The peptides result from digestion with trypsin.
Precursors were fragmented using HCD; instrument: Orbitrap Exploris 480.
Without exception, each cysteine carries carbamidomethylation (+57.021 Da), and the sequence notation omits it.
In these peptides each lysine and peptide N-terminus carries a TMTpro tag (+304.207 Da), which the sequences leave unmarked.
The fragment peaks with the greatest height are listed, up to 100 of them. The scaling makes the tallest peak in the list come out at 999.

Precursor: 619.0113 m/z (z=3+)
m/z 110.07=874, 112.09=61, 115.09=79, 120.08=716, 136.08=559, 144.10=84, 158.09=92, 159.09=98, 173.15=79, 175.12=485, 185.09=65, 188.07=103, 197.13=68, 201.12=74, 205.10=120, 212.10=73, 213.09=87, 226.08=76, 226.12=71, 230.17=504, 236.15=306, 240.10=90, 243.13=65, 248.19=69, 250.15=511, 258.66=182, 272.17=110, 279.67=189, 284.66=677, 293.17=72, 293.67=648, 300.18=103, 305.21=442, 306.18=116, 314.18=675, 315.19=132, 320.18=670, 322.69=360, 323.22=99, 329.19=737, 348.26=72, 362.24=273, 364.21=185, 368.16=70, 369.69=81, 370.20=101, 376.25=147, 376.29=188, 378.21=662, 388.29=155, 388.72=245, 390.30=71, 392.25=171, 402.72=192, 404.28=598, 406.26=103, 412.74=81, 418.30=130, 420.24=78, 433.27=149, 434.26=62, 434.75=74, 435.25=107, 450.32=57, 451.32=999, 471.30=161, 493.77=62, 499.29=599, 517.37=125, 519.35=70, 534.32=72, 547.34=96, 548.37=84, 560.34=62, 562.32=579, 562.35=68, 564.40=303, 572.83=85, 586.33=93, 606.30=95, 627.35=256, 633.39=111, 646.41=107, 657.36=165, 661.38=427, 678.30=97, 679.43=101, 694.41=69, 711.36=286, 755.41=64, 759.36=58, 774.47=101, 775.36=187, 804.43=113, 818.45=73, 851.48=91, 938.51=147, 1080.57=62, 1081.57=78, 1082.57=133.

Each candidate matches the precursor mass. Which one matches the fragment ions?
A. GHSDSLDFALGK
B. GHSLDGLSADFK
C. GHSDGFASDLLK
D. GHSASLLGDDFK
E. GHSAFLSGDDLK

Final answer: E, GHSAFLSGDDLK. Matched b and y ions stand at 7 for A, 6 for B, 7 for C, 8 for D and 14 for E.

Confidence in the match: 99%
Fragment ions: 451.32 = y1, 564.40 = y2, 679.43 = y3, 851.48 = y5, 938.51 = y6, 362.24 = b1, 499.29 = b2, 250.15 = b2(2+), 586.33 = b3, 293.67 = b3(2+), 657.36 = b4, 329.19 = b4(2+), 804.43 = b5, 402.72 = b5(2+), 284.66 = b3-18(2+), 320.18 = b4-18(2+), 493.77 = b7-18(2+), 471.30 = a2, 110.07 = Imm-H, 120.08 = Imm-F, 305.21 = cleaved tag